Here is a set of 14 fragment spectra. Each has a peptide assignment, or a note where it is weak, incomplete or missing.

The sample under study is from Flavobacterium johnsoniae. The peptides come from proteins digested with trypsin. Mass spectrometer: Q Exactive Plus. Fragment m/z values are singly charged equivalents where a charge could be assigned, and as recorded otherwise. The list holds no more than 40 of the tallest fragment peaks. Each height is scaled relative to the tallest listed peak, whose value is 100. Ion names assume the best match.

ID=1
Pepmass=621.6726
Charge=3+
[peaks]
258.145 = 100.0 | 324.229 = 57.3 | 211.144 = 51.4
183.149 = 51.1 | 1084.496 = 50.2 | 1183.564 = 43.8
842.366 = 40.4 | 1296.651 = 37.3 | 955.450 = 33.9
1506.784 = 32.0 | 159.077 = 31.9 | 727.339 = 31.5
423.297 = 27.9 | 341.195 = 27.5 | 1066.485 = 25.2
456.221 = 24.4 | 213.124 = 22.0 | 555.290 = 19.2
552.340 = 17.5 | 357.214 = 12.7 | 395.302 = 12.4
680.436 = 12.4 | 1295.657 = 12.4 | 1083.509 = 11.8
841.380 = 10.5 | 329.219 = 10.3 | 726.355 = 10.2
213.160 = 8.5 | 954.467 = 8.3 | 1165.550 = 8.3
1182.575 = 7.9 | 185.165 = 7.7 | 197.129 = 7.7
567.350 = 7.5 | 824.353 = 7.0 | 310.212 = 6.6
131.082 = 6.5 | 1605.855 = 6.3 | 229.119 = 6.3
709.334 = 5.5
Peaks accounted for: no assignments
Candidate peptides: unidentified

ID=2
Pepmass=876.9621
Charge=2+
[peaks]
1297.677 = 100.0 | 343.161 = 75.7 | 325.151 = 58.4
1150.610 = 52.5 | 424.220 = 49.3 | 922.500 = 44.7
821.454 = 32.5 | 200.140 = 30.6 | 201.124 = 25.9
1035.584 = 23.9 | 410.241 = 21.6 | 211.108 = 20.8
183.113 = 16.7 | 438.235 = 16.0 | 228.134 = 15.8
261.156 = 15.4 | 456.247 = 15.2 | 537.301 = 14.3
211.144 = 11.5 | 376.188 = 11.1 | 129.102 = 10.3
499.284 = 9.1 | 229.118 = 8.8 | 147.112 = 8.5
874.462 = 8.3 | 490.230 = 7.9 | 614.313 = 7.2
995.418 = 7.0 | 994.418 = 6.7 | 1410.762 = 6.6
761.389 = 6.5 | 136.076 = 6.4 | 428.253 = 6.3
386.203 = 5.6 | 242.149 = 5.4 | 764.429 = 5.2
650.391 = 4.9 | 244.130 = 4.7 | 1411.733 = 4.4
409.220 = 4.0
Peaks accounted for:
129.102,y1-H2O
136.076,Y immonium
147.112,y1
200.140,int NI-CO
201.124,a2
211.108,b2-H2O
228.134,int NI
229.118,b2
244.130,y2-NH3
261.156,y2
325.151,b3-H2O
343.161,b3
376.188,int IFD
386.203,int ITGN
424.220,y3
428.253,a4
438.235,b4-H2O
456.247,b4
490.230,int NIFD
537.301,y4
650.391,y5
764.429,y6
821.454,y7
922.500,y8
1035.584,y9
1150.610,y10
1297.677,y11
1410.762,y12
Candidate peptides:
- EVNIFDITGNLIYNK (0.75)

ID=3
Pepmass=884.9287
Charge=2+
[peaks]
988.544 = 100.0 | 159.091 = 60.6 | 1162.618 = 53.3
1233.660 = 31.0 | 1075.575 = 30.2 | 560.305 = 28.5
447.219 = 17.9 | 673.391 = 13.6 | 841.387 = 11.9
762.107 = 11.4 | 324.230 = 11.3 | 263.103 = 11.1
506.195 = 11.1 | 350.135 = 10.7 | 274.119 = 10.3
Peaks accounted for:
159.091,W immonium
263.103,b2
274.119,int SW
350.135,b3
447.219,y4
560.305,y5
673.391,y6
988.544,y9
1075.575,y10
1162.618,y11
1233.660,y12
Candidate peptides:
- DFSWASSPAFILD[+57.0215]GAK (0.70)

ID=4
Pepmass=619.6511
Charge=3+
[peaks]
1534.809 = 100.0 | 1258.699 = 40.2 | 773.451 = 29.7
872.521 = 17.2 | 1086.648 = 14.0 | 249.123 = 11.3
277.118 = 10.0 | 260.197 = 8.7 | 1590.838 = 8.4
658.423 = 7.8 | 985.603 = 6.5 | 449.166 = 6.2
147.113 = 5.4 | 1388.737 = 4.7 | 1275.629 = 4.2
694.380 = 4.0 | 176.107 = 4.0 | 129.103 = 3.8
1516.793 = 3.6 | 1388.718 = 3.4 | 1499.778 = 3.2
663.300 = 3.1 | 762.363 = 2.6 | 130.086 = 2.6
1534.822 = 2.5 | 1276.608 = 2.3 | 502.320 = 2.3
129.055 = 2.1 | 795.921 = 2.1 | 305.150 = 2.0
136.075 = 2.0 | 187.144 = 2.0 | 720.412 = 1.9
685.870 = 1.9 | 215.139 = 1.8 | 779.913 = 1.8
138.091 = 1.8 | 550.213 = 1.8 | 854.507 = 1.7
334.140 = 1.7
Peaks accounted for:
129.103,y1-H2O
130.086,y1-NH3
136.075,Y immonium
147.113,y1
215.139,a2
260.197,y2
685.870,y11++
1499.778,y12
Candidate peptides:
- LEDEKN[+0.9840]FTARTYQIK (0.60)
- LEDEKNFTARTYQ[+0.9840]IK (0.10)
The peaks do not settle the modification site.

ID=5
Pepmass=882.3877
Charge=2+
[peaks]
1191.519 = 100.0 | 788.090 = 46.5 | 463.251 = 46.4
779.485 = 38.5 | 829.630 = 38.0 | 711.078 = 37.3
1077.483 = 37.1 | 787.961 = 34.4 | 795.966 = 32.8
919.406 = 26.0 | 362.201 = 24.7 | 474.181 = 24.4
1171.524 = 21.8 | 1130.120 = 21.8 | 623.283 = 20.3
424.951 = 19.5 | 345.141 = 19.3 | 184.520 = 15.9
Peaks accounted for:
345.141,b3
474.181,b4
919.406,y9
1077.483,y11
1191.519,y12
Candidate peptides:
- SEQEVNSAS[+27.9949]NANAGTEK (0.35)

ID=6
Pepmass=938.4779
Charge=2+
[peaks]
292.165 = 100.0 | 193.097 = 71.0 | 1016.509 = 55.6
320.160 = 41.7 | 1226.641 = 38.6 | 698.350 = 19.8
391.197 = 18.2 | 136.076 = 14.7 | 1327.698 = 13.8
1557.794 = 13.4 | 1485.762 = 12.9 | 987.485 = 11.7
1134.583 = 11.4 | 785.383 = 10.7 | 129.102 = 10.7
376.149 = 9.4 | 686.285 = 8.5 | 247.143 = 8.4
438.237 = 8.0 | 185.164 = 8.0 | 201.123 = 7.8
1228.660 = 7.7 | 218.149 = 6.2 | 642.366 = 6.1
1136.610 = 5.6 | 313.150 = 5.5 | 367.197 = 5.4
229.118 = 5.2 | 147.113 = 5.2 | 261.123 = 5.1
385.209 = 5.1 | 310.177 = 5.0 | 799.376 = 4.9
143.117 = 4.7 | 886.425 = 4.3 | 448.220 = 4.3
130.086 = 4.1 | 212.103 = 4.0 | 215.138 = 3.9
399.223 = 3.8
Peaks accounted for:
129.102,y1-H2O
130.086,y1-NH3
136.076,Y immonium
147.113,y1
193.097,a1
201.123,y2-NH3
218.149,y2
261.123,int PY
292.165,a2
320.160,b2
376.149,int PYD
391.197,b3
448.220,b4
686.285,int PYDFY
1016.509,y8
1226.641,y10
1327.698,y11
1485.762,y13
Candidate peptides:
- [+57.0215]-YVAGTTPIPYDFYLAK (0.70)

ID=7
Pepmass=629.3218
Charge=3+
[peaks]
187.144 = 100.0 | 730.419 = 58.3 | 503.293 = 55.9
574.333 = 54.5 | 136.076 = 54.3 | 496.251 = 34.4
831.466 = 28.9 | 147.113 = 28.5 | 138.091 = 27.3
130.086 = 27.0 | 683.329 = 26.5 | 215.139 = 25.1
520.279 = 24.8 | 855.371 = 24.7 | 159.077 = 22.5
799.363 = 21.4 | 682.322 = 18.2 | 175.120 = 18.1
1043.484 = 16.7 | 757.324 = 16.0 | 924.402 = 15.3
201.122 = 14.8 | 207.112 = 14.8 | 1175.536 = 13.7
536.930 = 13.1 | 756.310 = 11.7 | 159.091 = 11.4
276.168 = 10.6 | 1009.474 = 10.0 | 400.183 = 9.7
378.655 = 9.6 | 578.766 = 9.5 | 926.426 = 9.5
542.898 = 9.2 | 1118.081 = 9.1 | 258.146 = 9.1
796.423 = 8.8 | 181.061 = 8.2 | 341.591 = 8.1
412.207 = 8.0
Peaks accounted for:
175.120,y1
258.146,int TGV
378.655,b6++
400.183,int GENV
503.293,y5
574.333,y6
578.766,b10++
683.329,b13-H2O++
730.419,y8
756.310,b6
831.466,y9
855.371,b7
924.402,b8-H2O
Candidate peptides:
- [+57.0215]-HNFGENVSLTGVAGGTIR (0.15)
- HNFGE[+57.0215]NVSLTGVAGGTIR (0.10)
- H[+57.0215]NFGENVSLTGVAGGTIR (0.10)
The peaks do not settle the modification site.

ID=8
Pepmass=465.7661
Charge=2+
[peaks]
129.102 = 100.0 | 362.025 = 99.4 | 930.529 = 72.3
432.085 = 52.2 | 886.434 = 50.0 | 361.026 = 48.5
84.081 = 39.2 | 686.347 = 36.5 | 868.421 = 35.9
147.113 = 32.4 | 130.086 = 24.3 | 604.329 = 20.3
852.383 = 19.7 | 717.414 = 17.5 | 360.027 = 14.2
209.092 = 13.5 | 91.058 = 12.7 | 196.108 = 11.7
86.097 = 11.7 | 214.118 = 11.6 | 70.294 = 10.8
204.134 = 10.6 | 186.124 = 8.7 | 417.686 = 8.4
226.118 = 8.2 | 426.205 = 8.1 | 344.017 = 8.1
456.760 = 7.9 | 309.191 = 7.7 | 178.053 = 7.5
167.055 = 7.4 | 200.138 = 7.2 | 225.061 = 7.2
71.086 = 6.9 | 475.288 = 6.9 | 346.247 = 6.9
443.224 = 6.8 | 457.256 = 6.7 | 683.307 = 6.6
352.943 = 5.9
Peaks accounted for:
84.081,K-NH3 immonium
86.097,L/I immonium
129.102,y1-H2O
130.086,y1-NH3
147.113,y1
186.124,a2
196.108,b2-H2O
214.118,b2
309.191,b3-H2O
346.247,y3
456.760,precursor-H2O++
457.256,precursor-NH3++
475.288,y4
604.329,y5
717.414,y6
930.529,precursor
Candidate peptides:
- [+27.9949]-GKIEEAKK (0.80)

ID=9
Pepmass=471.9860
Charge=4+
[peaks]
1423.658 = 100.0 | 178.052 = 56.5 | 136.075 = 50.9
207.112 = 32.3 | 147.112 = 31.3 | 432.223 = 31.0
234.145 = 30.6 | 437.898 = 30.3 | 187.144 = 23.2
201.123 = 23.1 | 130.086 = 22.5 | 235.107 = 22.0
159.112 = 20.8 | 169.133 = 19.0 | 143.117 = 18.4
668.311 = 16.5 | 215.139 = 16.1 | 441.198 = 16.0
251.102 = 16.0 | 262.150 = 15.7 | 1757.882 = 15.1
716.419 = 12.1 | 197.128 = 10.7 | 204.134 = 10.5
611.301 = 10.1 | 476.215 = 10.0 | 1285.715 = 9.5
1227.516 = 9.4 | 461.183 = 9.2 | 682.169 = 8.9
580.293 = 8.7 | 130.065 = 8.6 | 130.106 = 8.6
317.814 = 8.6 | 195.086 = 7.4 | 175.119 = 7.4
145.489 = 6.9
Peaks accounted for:
130.086,y1-NH3
147.112,y1
207.112,a2
234.145,y2
235.107,b2
441.198,int PVEN[+0.9840]
580.293,b10++
611.301,y5
1227.516,y10
1423.658,y12
Candidate peptides:
- FSVKPVEN[+0.9840]EKDTFESK (0.80)

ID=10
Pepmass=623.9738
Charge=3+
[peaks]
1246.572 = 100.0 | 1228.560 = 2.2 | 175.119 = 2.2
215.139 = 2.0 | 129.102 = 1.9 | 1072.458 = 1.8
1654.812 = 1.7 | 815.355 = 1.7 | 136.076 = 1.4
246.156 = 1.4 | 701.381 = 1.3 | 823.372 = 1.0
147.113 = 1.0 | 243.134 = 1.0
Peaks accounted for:
136.076,Y immonium
175.119,y1
246.156,y2
823.372,y9
1654.812,y16
Candidate peptides:
- NTPSVYVTK[+57.0215]SGGGFGDAR (0.20)
- [+57.0215]-NTPSVYVTKSGGGFGDAR (0.15)
The peaks do not settle the modification site.

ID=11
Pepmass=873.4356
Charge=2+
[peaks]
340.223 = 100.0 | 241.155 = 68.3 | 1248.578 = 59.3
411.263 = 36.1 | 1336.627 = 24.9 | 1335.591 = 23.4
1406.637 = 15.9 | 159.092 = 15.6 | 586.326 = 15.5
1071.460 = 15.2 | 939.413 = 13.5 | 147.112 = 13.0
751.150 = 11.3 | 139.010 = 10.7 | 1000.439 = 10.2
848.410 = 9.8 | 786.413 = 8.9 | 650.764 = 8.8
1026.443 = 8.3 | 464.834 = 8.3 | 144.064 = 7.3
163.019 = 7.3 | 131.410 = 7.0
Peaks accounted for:
147.112,y1
241.155,b2
340.223,b3
411.263,b4
586.326,y4
786.413,y6
1248.578,y10
1335.591,y11
1406.637,y12
Candidate peptides:
- [+27.9949]-VLVASPSYDEAYLYK (0.90)
Bond coverage: 7 of 14
Source protein: Tetratricopeptide repeat-containing protein (SAMN05444388_1117, A0A1M5T6F1)
Residues: 457-471

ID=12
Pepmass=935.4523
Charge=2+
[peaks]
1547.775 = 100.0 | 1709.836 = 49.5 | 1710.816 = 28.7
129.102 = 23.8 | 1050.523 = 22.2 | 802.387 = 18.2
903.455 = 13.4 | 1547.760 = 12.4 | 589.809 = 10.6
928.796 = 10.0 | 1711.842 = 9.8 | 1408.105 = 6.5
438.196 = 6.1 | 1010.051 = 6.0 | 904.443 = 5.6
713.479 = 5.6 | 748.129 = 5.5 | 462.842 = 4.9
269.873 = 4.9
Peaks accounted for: no assignments
Candidate peptides: no confident match

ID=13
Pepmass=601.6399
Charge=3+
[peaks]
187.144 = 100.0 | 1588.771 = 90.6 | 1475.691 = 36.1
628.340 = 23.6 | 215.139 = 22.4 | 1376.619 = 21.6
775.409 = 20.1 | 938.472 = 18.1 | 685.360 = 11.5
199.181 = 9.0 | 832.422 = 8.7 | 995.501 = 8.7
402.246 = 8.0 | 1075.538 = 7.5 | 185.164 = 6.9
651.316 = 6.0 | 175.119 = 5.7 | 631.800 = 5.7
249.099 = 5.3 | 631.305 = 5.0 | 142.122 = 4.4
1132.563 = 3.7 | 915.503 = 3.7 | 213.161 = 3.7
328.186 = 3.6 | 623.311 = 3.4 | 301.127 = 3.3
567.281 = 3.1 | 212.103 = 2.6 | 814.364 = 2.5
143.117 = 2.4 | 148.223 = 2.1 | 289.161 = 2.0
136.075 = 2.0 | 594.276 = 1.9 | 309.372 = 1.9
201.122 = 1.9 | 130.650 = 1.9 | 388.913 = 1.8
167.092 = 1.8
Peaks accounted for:
136.075,Y immonium
175.119,y1
185.164,int IV-CO
187.144,a2
213.161,int IV
215.139,b2
289.161,y2
301.127,int HY
328.186,int IVD
402.246,y3
628.340,y5
631.305,y9++
775.409,y6
938.472,y7
1075.538,y8
1376.619,y10
1475.691,y11
1588.771,y12
Candidate peptides:
- TIIVDE[+57.0215]HYFPEINR (0.55)
- TIIVDEH[+57.0215]YFPEINR (0.15)
- TIIVD[+57.0215]EHYFPEINR (0.05)
The peaks do not settle the modification site.

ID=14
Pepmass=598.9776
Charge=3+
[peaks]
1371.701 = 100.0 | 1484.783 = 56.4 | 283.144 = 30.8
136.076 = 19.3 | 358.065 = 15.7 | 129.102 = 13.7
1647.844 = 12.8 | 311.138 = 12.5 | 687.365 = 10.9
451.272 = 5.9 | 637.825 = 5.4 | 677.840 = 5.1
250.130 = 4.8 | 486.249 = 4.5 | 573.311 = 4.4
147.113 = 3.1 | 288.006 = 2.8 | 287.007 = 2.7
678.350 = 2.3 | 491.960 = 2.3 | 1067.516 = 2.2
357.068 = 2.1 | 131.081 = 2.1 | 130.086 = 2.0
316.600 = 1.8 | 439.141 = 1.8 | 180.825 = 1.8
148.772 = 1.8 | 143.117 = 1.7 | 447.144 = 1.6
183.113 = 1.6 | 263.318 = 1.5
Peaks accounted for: no assignments
Candidate peptides: not identified